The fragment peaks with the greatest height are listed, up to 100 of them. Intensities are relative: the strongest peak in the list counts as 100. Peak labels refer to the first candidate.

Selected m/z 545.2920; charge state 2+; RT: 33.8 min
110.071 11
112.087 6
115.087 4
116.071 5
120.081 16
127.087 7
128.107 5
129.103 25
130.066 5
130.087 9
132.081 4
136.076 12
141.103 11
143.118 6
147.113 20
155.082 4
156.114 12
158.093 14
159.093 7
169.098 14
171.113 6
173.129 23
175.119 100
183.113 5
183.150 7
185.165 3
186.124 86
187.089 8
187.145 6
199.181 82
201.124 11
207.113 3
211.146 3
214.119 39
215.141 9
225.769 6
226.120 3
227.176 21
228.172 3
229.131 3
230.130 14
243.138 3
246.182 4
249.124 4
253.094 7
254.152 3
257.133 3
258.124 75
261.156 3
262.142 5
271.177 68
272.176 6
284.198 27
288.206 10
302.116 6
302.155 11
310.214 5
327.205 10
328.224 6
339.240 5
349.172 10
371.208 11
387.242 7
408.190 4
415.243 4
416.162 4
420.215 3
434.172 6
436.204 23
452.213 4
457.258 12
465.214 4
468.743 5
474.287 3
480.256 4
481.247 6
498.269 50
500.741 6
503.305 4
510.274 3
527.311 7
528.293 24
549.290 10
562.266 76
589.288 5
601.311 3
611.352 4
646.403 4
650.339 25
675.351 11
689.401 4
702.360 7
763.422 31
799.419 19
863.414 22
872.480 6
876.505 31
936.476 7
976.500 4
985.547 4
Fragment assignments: 147.11 -> y1 +K, 261.16 -> y2 +N, 408.19 -> y3 +M(ox), 465.21 -> y4 +G, 562.27 -> y5 +P, 675.35 -> y6 +I, 863.41 -> y8 +GM, 976.50 -> y9 +I, 227.18 -> b2 +II, 284.20 -> b3 +G, 415.24 -> b4 +M, 129.10 -> y1-H2O, 130.09 -> y1-NH3, 498.27 -> y5-CH4SO, 611.35 -> y6-CH4SO, 799.42 -> y8-CH4SO, 199.18 -> a2, 387.24 -> a4, 302.12 -> internal PGM(ox), 302.16 -> internal IGM, 416.16 -> internal PGM(ox)N
Rank 1: IIGMIPGM(ox)NK - near certain, 99%
Mods: oxidation on M8 | Chemical formula: C47H84N12O13S2 | Calculated mass: 1088.5722 Da | Mass error: -2.5 ppm | Share of listed intensity explained: 30% | Backbone bonds with an ion: 9 of 9 | Observed mass: 1088.569 Da | Order not shown by the fragments: none

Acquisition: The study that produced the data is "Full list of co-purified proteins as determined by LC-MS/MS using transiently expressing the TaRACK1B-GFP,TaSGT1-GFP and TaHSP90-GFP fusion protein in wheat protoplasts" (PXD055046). Taxonomy: Triticum aestivum. Sample conditions: material: protoplasts; genotype: transient expression of TaSGT1-GFP; treatment: bait TaSGT1-GFP; time: 16 h after transfection; extract: immunoprecipitation eluate. Enzyme: trypsin. MS/MS fragmentation: HCD.